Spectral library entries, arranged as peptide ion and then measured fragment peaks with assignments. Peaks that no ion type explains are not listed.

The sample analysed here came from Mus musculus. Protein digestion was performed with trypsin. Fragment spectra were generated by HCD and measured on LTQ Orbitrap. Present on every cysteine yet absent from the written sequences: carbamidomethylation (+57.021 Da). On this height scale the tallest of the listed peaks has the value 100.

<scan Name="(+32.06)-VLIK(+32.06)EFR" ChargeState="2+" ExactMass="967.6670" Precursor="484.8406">
<peak_mz>158.092 175.119 245.216 290.200 305.161 322.187 387.327 451.231 516.370 518.453 594.358 611.380 647.494 707.440 724.466 819.537 820.524 837.549</peak_mz>
<rel_int>1 8 1 1 1 19 7 2 7 2 2 3 2 1 9 2 11 100</rel_int>
<ann>"y1-17" "y1" "b2" "internal K(+32.06)E" "y2-17" "y2" "internal LIK(+32.06)" "y3" "internal LIK(+32.06)E" "b4" "y4-17" "y4" "b5" "y5-17" "y5" "y6-18" "y6-17" "y6"</ann>
</scan>
Estimated confidence: probable